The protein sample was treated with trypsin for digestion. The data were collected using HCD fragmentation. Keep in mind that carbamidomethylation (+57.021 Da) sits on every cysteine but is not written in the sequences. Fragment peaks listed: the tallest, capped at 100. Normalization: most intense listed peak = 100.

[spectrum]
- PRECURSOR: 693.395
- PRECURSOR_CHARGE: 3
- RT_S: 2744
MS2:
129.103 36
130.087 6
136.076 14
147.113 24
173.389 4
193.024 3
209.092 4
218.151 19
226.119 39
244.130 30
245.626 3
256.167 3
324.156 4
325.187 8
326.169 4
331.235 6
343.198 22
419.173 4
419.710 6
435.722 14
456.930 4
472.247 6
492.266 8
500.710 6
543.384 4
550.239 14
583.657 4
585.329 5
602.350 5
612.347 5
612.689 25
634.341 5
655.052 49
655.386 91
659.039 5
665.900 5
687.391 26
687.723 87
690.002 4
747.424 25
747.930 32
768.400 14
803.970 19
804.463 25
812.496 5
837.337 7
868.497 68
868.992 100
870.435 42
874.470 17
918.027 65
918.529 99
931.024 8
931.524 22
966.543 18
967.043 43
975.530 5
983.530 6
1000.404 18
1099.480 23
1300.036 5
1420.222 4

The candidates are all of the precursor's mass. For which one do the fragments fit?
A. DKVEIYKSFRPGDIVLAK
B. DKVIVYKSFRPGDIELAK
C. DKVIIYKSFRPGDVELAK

A: DKVEIYKSFRPGDIVLAK.

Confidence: 0.99
Marked peaks: y1 = 147.113, y2 = 218.151, y3 = 331.235, y5 = 543.384, y8 = 812.496, y12(2+) = 665.900, y13(2+) = 747.424, y14(2+) = 803.970, y15(2+) = 868.497, y16(2+) = 918.027, y17(3+) = 655.052, b2 = 244.130, b3 = 343.198, b4 = 472.247, b5 = 585.329, b13(2+) = 768.400, b15(2+) = 874.470, b16(2+) = 931.024, b17(2+) = 966.543, y1-H2O = 129.103, y1-NH3 = 130.087, b2-H2O = 226.119, b3-H2O = 325.187, b3-NH3 = 326.169, prec-H2O(3+) = 687.391, prec-NH3(3+) = 687.723, Imm-Y = 136.076, y17(3+) 13C = 655.386, y13(2+) 13C = 747.930, y15(2+) 13C = 868.992, y16(2+) 13C = 918.529